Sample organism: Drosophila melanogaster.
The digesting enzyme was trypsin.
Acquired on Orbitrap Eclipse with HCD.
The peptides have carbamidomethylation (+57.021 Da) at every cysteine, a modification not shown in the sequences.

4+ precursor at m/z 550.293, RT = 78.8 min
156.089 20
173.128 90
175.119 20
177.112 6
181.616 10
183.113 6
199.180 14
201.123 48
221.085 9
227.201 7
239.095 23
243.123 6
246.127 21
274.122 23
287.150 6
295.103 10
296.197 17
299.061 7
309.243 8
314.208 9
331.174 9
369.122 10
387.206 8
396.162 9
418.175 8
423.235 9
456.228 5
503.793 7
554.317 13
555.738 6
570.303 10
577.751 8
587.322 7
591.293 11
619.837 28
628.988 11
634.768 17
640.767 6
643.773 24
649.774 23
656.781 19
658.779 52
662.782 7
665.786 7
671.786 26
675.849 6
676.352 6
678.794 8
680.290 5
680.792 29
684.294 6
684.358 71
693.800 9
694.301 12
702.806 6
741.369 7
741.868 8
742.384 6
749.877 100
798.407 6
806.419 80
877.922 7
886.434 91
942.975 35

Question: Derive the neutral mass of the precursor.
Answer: It comes to 2197.143 Da, via (m/z − 1.00728) × 4.

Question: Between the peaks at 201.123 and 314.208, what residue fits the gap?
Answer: The difference is 113.085, which corresponds to leucine or isoleucine (L/I), residue mass 113.084.

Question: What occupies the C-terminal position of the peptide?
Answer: Arginine, R.

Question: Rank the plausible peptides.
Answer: ISLLCLMEMTFKRSAIER, very strong

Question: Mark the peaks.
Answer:
749.877 y12^2+
886.434 y14^2+
173.128 a2
806.419 y13^2+
684.358 y11^2+
201.123 b2
942.975 y15^2+
619.837 y10^2+
274.122 internal-LC
246.127 internal-LC-28
175.119 y1
296.197 b3-18
554.317 y9^2+
591.293 y14^3+
628.988 y15^3+
314.208 b3
387.206 internal-LLC
741.868 y12-17^2+ iso1
877.922 y14-17^2+
741.369 y12-17^2+
503.793 y8^2+
587.322 b5
676.352 y11-17^2+ iso1
675.849 y11-17^2+
183.113 b2-18

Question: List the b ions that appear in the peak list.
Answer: b2, b3 and b5.

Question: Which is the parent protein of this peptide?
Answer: 26S proteasome non-ATPase regulatory subunit 13 (Rpn9, Q7KMP8), residues 277 to 294.

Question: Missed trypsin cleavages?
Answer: 2 (after K12 and R13).